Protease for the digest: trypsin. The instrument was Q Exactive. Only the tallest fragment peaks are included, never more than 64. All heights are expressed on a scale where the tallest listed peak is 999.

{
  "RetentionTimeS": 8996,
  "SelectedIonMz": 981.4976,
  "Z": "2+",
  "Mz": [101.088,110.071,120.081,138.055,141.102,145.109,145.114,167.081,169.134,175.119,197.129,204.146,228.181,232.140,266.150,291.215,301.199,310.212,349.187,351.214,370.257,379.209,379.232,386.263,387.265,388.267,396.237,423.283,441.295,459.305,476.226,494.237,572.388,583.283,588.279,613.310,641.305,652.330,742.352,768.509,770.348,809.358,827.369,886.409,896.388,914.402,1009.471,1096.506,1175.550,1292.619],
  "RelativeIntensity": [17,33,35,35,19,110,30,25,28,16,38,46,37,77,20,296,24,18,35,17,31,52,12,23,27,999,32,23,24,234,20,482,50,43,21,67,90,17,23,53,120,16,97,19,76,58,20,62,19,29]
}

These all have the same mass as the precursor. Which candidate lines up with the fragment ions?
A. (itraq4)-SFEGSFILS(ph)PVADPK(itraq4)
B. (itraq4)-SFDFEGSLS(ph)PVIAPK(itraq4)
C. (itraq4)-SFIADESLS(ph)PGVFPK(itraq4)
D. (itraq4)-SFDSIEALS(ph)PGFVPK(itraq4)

B, which is (itraq4)-SFDFEGSLS(ph)PVIAPK(itraq4). The counts of b and y ions that match are 4 for A, 12 for B, 4 for C and 5 for D.

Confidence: 98%
Annotated peaks: 291.22 (y1) | 388.27 (y2) | 459.31 (y3) | 572.39 (y4) | 768.51 (y6) | 232.14 (b1) | 379.21 (b2) | 494.24 (b3) | 641.31 (b4) | 770.35 (b5) | 827.37 (b6) | 914.40 (b7) | 370.26 (y2-H2O) | 441.30 (y3-H2O) | 476.23 (b3-H2O) | 809.36 (b6-H2O) | 896.39 (b7-H2O) | 1009.47 (b8-H2O) | 1096.51 (b9-H3PO4) | 1292.62 (b11-H3PO4) | 204.15 (a1) | 351.21 (a2) | 613.31 (a4) | 742.35 (a5) | 886.41 (a7) | 169.13 (internal PV-CO) | 197.13 (internal PV) | 310.21 (internal PVI) | 120.08 (immonium F) | 145.11 (cleaved tag)